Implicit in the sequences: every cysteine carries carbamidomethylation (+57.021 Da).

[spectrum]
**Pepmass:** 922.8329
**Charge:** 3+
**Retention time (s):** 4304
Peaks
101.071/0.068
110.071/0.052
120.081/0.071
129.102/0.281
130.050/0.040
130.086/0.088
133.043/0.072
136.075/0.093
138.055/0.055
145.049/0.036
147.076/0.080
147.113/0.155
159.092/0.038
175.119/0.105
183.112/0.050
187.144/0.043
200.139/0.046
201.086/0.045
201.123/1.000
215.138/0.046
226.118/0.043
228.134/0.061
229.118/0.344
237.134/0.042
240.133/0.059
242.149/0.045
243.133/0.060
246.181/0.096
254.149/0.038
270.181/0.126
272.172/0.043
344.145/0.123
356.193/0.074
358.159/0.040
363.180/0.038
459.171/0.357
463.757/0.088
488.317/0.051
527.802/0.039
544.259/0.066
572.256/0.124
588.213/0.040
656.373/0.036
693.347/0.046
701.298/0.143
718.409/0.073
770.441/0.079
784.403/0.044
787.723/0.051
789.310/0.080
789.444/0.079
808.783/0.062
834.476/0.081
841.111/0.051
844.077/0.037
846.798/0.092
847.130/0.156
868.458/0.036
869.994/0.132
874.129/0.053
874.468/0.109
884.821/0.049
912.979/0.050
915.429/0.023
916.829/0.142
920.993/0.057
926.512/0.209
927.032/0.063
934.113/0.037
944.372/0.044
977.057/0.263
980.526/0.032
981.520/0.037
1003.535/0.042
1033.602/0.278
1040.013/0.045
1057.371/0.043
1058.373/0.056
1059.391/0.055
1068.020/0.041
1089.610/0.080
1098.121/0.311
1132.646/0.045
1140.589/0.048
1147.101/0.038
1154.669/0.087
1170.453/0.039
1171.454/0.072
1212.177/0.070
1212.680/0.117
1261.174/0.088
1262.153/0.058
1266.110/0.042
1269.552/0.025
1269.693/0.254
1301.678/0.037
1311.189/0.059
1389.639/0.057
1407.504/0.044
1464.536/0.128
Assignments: 147.113 -> y1 +K, 246.181 -> y2 +V, 488.317 -> y4 +NK, 718.409 -> y6 +TE, 789.444 -> y7 +A, 926.512 -> y8 +H, 463.757 -> y8++, 527.802 -> y9++ +K, 656.373 -> y11++ +KE, 834.476 -> y14++ +KVE, 869.994 -> y15++ +A, 977.057 -> y17++ +TL, 1033.602 -> y18++ +L, 1098.121 -> y19++ +E, 1154.669 -> y20++ +L, 1212.177 -> y21++ +D, 1269.693 -> y22++ +D, 846.798 -> y22+++, 229.118 -> b2 +DI, 344.145 -> b3 +D, 459.171 -> b4 +D, 572.256 -> b5 +L, 701.298 -> b6 +E, 915.429 -> b8 +LT, 920.993 -> b16++, 129.102 -> y1-H2O, 130.086 -> y1-NH3, 1089.610 -> y19-NH3++, 980.526 -> b17-H2O++, 1301.678 -> b23-H2O++, 201.123 -> a2, 544.259 -> a5, 916.829 -> p-H2O+++, 187.144 -> internal LT-CO, 200.139 -> internal AK, 215.138 -> internal LT, 243.133 -> internal LE, 358.159 -> internal DLE, 110.071 -> imm H, 847.130 -> y22+++ iso1, 1212.680 -> y21++ iso1
Proposed sequence: DIDDLELTLAKVEKEKHATENKVK
Assignment confidence: 0.99
Mods: none | Molecular formula: C120H204N32O42 | Theoretical neutral mass: 2765.4811 Da | Explained intensity: 64% | Residues the ladder does not order: D1-I2, K11-E13, K14-E15, T19-E20, N21-K22

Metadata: The biological material was derived from Homo sapiens. The digest was prepared with trypsin. Note that fragmentation was by HCD.